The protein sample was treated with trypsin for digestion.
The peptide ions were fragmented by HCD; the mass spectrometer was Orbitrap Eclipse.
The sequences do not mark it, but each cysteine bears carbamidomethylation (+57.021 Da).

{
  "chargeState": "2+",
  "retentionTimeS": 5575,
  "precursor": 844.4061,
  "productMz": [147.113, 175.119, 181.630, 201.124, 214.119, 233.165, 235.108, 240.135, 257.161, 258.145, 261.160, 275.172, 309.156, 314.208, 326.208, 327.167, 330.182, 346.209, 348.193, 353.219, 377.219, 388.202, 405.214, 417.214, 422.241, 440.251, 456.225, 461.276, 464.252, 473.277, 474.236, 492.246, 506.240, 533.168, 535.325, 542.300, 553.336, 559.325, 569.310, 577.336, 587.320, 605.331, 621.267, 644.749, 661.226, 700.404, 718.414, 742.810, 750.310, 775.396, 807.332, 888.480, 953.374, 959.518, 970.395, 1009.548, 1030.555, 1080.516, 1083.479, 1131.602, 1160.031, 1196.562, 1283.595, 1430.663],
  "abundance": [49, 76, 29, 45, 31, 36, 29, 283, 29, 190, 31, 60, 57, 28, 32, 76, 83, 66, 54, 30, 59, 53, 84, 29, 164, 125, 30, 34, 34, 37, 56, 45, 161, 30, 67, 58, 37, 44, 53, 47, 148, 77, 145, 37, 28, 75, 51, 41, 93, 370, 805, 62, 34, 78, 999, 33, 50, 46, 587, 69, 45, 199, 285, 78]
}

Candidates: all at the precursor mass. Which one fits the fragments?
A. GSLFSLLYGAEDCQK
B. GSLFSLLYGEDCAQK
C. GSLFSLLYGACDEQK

B, i.e. GSLFSLLYGEDCAQK.

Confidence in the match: 99%
Peak identities:
m/z 147.113: y1+
m/z 201.124: internal SL
m/z 233.165: internal LF-CO
m/z 235.108: internal FS
m/z 240.135: b3-H2O+
m/z 257.161: y2-H2O+
m/z 258.145: b3+
m/z 261.160: internal LF
m/z 275.172: y2+
m/z 314.208: internal SLL
m/z 330.182: internal SLF-H2O
m/z 346.209: y3+
m/z 348.193: internal SLF
m/z 377.219: a4+
m/z 405.214: b4+
m/z 461.276: internal LFSL
m/z 464.252: a5+
m/z 474.236: b5-H2O+
m/z 492.246: b5+
m/z 506.240: y4+
m/z 577.336: a6+
m/z 587.320: b6-H2O+
m/z 605.331: b6+
m/z 621.267: y5+
m/z 700.404: b7-H2O+
m/z 718.414: b7+
m/z 750.310: y6+
m/z 807.332: y7+
m/z 953.374: y8-NH3+
m/z 970.395: y8+
m/z 1083.479: y9+
m/z 1196.562: y10+
m/z 1283.595: y11+
m/z 1430.663: y12+